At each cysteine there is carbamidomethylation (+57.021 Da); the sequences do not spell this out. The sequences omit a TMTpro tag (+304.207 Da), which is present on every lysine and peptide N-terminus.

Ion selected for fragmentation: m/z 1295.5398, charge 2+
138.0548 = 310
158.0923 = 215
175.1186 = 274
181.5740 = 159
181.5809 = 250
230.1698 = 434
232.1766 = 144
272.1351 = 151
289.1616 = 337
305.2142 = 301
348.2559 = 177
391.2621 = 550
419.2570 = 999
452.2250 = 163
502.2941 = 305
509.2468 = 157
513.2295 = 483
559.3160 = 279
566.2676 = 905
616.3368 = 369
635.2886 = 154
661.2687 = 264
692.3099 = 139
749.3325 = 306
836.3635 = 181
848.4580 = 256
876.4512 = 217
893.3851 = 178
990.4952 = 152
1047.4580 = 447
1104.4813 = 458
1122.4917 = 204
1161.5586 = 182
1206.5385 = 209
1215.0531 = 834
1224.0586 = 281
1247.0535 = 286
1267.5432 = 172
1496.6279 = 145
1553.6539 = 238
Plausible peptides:
- NM[+15.9949]GGPYGGGNYGPGGSGGS[+79.9663]GGYGGR - 0.98
Theoretical neutral mass: 2589.0665 Da; Precursor error: -0.5 ppm; Intensity explained: 62%; Taxon: Mus musculus; Observed mass: 2589.065 Da; Order not fixed by the main ion series: M2-S19
Annotation:
138.0548 = 310 (none)
158.0923 = 215 (y1-NH3)
175.1186 = 274 (y1)
181.5740 = 159 (none)
181.5809 = 250 (none)
230.1698 = 434 (none)
232.1766 = 144 (none)
272.1351 = 151 (y3-NH3)
289.1616 = 337 (y3)
305.2142 = 301 (intact tag)
348.2559 = 177 (none)
391.2621 = 550 (a1)
419.2570 = 999 (b1)
452.2250 = 163 (y4)
502.2941 = 305 (b2-CH4SO)
509.2468 = 157 (y5)
513.2295 = 483 (none)
559.3160 = 279 (b3-CH4SO)
566.2676 = 905 (y6)
616.3368 = 369 (b4-CH4SO)
635.2886 = 154 (y7-H3PO4)
661.2687 = 264 (none)
692.3099 = 139 (y8-H3PO4)
749.3325 = 306 (y9-H3PO4)
836.3635 = 181 (y10-H3PO4)
848.4580 = 256 (none)
876.4512 = 217 (b6-CH4SO)
893.3851 = 178 (y11-H3PO4)
990.4952 = 152 (b8-CH4SO)
1047.4580 = 447 (y13-H3PO4)
1104.4813 = 458 (y14-H3PO4)
1122.4917 = 204 (none)
1161.5586 = 182 (b10-CH4SO)
1206.5385 = 209 (none)
1215.0531 = 834 (none)
1224.0586 = 281 (none)
1247.0535 = 286 (none)
1267.5432 = 172 (y15-H3PO4)
1496.6279 = 145 (none)
1553.6539 = 238 (none)

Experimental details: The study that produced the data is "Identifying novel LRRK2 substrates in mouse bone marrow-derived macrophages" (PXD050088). Origin (species): Mus musculus. Sample conditions: material: bone marrow-derived macrophages. Digestion of the proteins employed trypsin. The fragmentation method was HCD, and the measurements were made on Orbitrap Eclipse.